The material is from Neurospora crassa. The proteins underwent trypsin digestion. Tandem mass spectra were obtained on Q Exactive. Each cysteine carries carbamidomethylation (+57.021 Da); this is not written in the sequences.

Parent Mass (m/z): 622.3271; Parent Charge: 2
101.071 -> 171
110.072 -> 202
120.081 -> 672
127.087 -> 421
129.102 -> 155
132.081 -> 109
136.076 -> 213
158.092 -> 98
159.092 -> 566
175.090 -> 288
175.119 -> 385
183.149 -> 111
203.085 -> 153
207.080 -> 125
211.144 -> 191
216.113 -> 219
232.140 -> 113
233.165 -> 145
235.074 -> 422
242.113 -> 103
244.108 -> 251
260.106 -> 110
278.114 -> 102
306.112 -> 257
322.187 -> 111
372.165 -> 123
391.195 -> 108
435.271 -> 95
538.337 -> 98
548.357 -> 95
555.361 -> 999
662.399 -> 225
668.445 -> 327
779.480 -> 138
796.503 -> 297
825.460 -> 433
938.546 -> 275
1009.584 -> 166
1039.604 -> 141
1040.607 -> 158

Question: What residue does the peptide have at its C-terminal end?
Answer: Arginine, symbol R.

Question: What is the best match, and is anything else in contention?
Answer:
1. M[Oxidation]SALYNLIFR | almost certain

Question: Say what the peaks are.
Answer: 120.081 F immonium; 136.076 Y immonium; 158.092 y1-NH3+; 175.119 y1+; 207.080 a2+; 235.074 b2+; 242.113 b3-CH4SO+; 278.114 a3+; 306.112 b3+; 322.187 y2+; 391.195 int LYN; 435.271 y3+; 548.357 y4+; 662.399 y5+; 825.460 y6+; 938.546 y7+; 1009.584 y8+

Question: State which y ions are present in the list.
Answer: y1, y2, y3, y4, y5, y6, y7 and y8.

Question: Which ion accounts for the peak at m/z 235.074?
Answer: The peak at m/z 235.074 is the ion b2+, which here means the first 2 residues (MS), charge 1+.